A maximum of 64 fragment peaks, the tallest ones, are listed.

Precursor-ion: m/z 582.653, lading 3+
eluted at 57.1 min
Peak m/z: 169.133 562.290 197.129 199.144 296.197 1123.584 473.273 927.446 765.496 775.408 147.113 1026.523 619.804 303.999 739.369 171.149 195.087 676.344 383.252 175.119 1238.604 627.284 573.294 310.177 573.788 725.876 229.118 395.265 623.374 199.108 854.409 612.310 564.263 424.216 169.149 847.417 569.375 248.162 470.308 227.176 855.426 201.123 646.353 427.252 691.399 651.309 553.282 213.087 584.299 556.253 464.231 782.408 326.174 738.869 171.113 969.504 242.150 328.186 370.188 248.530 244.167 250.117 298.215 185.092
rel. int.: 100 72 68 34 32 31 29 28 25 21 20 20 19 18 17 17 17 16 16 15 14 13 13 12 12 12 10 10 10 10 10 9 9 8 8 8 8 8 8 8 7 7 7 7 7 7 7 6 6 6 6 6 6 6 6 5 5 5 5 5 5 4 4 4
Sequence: PVVVLDPVSTHEPQTK (prob. 99%)
Mods: none | Molecular formula: C78H128N20O25 | Calculated mass: 1744.9359 Da | Backbone bonds with an ion: 11 of 15 | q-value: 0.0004 | Protein: Shootin-1 (SHTN1, A0A3Q1MCX8) | Residues: 579-594 | Observed mass: 1744.937 Da
Fragment ions:
147.113 y(1)
169.133 a(2)
171.149 int. VV-CO
185.092 int. DP-CO
197.129 b(2)
199.144 int. VV
201.123 int. LD-CO
213.087 int. DP
229.118 int. LD
248.162 y(2)
296.197 b(3)
328.186 int. VLD
370.188 y(6)++
395.265 b(4)
427.252 int. VVLD
464.231 y(8)++
473.273 y(4)
553.282 y(10)-H2O++
562.290 y(10)++
584.299 y(5)-H2O
619.804 y(11)++
623.374 b(6)
651.309 int. PVSTHE
676.344 y(12)++
725.876 y(13)++
739.369 y(6)
775.408 y(14)++
927.446 y(8)
1026.523 y(9)
1123.584 y(10)
1238.604 y(11)

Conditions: Source species: Bos taurus. The study asks how a high versus moderate plane of nutrition from 2 to 12 weeks of age affects the proteome of the hypothalamic arcuate nucleus in dairy bull calves, in the context of earlier reproductive development. Arcuate nucleus tissue was collected at 12 weeks of age from calves in both diet groups and analysed by label-free proteomics, alongside miRNA and mRNA sequencing. Recorded for this sample: material: hypothalamic arcuate nucleus. enzyme=trypsin. Spectra were acquired by HCD fragmentation; the instrument was Q Exactive HF.